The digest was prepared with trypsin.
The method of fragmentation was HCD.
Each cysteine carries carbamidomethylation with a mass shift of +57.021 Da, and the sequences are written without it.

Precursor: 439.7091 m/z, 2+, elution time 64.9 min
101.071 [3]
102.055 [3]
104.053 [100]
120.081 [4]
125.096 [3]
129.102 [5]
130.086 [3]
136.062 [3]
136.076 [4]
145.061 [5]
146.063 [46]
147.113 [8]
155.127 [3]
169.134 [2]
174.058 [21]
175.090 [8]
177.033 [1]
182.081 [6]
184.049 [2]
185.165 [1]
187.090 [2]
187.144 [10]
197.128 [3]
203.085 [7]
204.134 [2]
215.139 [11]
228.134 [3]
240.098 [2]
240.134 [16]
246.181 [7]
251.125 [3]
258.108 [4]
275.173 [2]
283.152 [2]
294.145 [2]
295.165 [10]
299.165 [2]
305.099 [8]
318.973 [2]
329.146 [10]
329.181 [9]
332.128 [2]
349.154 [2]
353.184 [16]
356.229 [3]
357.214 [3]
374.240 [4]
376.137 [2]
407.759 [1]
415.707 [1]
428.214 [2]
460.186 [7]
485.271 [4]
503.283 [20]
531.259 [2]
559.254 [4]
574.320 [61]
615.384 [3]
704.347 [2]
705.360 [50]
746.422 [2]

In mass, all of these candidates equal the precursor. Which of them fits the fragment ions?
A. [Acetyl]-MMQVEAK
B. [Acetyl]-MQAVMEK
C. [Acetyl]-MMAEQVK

The peptide is [Acetyl]-MMAEQVK (C). Number of matched b and y ions: 6 for A, 4 for B and 10 for C.

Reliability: almost certain, 99%
Labelled peaks: immonium Q (101.071), immonium E (102.055), immonium M (104.053), y1-H2O (129.102), y1-NH3 (130.086), a1 (146.063), y1 (147.113), b1 (174.058), int(MA-CO) (175.090), int(MA) (203.085), int(QV) (228.134), int(EQ-H2O) (240.098), y2 (246.181), int(EQ) (258.108), b2 (305.099), int(AEQ) (329.146), int(MAE) (332.128), y6 2+ (353.184), y3-H2O (356.229), y3-NH3 (357.214), y3 (374.240), b3 (376.137), int(AEQV) (428.214), int(MAEQ) (460.186), y4-H2O (485.271), y4 (503.283), y5 (574.320), y6 (705.360)